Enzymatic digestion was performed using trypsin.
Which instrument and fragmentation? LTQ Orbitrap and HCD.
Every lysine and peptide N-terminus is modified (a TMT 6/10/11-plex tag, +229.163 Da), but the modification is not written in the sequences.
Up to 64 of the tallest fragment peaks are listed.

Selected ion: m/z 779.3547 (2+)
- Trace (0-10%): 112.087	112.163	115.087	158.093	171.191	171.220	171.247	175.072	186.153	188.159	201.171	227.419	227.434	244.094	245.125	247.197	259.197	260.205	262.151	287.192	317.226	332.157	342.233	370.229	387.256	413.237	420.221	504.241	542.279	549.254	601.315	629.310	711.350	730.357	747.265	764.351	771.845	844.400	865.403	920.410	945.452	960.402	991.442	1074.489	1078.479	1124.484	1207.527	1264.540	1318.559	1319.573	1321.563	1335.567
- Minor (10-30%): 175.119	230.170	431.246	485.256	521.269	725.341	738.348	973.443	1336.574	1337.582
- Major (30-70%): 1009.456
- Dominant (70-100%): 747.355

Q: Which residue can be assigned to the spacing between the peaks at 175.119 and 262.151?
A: The residue matching the gap of 87.032 is serine (S), residue mass 87.032.

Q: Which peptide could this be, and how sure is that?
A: GM(ox)DGSTNETASSR
ID confidence: 99%

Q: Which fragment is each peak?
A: immonium R-NH3 112.087, y1-NH3 158.093, y1 175.119, tag ion 230.170, y2-NH3 245.125, a1 259.197, y2 262.151, b1 287.192, y3-NH3 332.157, b2-CH4SO 370.229, y4 420.221, b3-CH4SO 485.256, y5-NH3 504.241, y5 521.269, b4-CH4SO 542.279, b3 549.254, b5-CH4SO 629.310, b6-CH4SO 730.357, prec-CH4SO++ 747.355, y7 764.351, b7-CH4SO 844.400, y8 865.403, b8-CH4SO 973.443, y10-H2O 991.442, y10 1009.456, b9-CH4SO 1074.489, y11 1124.484, y12-CH4SO 1207.527

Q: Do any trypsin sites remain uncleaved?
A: No site was missed.

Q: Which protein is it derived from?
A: RRP15-like protein (RRP15, Q9Y3B9), residues 216 to 228.

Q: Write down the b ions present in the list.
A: b1 and b3.